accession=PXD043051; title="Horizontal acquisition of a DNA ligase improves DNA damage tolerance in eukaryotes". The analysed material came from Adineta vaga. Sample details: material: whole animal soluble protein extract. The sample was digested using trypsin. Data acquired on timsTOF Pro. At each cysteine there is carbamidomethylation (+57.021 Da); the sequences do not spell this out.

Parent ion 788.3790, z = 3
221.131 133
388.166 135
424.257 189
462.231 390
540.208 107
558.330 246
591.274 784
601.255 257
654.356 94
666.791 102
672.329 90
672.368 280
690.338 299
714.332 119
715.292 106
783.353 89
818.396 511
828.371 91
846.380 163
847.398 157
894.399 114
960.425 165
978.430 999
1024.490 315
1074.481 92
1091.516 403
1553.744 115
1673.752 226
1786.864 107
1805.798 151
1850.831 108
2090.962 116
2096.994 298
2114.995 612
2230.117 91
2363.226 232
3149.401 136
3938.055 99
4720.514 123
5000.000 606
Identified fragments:
- y4, 462.231
- y5, 591.274
- y6, 690.338
- y7, 818.396
- y8, 978.430
- y9, 1091.516
- y15^2, 846.380
- y16, 1805.798
- y19, 2114.995
- b5, 558.330
- b6, 672.368
- y6-H2O, 672.329
- y8-H2O, 960.425
- y9-NH3, 1074.481
- y11-NH3^2, 666.791
- y16-H2O^2, 894.399
- y19-H2O, 2096.994
- b6-H2O, 654.356
- a2, 221.131
- internal CQV, 388.166
- internal PVIN, 424.257
Assignment: TFPVINPSTGEEICQVEEGTR
Posterior probability: 0.90
Not ruled out: nothing close
Error: +1.7 ppm
Explained intensity: 66%
Cleavages seen: 9 of 20
Measured neutral mass: 2362.115 Da
Stretches of unproven order: T1-F2, P3-I5, P7-E12, E18-R21